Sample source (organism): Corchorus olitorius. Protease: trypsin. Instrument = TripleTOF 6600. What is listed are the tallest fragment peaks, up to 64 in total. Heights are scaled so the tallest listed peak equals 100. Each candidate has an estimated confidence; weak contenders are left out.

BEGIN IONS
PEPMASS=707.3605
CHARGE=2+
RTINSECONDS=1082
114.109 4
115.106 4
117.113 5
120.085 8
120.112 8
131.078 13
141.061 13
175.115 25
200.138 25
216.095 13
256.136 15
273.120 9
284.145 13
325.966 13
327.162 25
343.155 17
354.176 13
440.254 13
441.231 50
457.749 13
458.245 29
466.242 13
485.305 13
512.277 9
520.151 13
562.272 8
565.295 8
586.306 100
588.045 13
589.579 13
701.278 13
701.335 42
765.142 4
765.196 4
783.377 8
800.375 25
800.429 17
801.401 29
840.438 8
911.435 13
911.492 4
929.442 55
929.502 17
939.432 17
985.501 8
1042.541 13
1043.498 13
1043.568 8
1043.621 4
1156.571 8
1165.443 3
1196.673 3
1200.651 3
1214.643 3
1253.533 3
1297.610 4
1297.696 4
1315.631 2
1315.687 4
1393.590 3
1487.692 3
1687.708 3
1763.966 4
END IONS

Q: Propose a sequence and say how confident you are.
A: VGTNLEVDGAPWR - 99%

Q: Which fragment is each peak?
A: 175.115 [y1], 458.245 [y3], 586.306 [y5], 701.335 [y6], 800.429 [y7], 929.442 [y8], 1042.541 [y9], 1156.571 [y10], 441.231 [y3-NH3], 512.277 [y4-NH3], 783.377 [y7-NH3], 911.435 [y8-H2O], 1297.610 [y12-NH3], 354.176 [b4-H2O], 939.432 [b10-NH3], 216.095 [int. TN], 273.120 [int. GTN], 343.155 [int. VDGA]

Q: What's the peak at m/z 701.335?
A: m/z 701.335, ion y6, the last 6 residues (DGAPWR), charge 1+.